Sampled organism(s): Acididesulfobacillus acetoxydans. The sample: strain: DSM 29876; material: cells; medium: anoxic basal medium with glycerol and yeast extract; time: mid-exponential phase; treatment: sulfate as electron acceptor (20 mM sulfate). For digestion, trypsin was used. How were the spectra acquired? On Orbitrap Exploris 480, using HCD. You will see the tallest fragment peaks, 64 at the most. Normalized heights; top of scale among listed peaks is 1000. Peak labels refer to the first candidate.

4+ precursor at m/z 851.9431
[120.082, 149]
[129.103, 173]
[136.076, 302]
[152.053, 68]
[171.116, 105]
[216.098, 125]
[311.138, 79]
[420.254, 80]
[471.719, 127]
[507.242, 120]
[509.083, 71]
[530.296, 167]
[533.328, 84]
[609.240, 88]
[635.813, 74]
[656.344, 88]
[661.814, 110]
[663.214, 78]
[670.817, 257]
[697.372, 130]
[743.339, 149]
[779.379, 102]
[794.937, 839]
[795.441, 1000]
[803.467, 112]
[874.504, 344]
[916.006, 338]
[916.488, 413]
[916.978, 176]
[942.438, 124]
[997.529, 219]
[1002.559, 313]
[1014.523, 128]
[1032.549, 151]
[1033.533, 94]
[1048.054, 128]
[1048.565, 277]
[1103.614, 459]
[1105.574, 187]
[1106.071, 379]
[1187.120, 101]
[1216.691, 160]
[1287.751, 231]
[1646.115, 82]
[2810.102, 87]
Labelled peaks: y14++ 794.937 | y14+++ 530.296 | y16++ 916.006 | y17++ 997.529 | y18++ 1048.054 | y19++ 1105.574 | y20++ 1187.120 | b2 171.116 | b10 1032.549 | b10-H2O 1014.523 | b14-NH3++ 779.379 | imm(F) 120.082 | imm(Y) 136.076 | y14++ isotope 795.441 | y19++ isotope 1106.071
Best candidate: IGADKLAESFYDTYELPVVTVRPFNSYGPR, low, 60%; alternatively something else, low, 40%
Likely co-fragmented peptide: QNGDASAVQAAQQALTQAQAALTTAK (3+), giving b8 743.339 | y8 803.467 | y9 874.504 | b10 942.438 | y10 1002.559 | y11 1103.614 | y12 1216.691